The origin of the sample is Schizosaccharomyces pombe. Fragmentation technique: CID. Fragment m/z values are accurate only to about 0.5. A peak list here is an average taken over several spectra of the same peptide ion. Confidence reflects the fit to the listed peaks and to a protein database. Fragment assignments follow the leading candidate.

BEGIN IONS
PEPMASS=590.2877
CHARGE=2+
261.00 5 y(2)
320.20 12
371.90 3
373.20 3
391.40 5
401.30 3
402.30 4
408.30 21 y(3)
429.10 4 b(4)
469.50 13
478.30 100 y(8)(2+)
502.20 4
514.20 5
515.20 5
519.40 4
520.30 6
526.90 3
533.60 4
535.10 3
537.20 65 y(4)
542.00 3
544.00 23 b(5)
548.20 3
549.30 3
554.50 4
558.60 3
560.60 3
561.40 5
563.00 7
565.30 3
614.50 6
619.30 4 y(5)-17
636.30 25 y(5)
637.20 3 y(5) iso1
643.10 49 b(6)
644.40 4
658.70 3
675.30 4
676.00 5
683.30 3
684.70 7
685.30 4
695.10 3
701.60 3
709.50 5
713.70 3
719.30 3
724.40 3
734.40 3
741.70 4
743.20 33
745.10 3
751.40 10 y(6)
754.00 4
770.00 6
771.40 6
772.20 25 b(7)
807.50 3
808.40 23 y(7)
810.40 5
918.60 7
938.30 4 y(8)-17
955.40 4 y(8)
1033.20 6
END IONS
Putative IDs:
* Q(pyro)IFGDVEFNK (very high)
Chemical formula: C55H78N12O17 | Monoisotopic mass: 1178.5608 Da | Intensity explained: 59% | Order not fixed by the main ion series: Q1-I2, N9-K10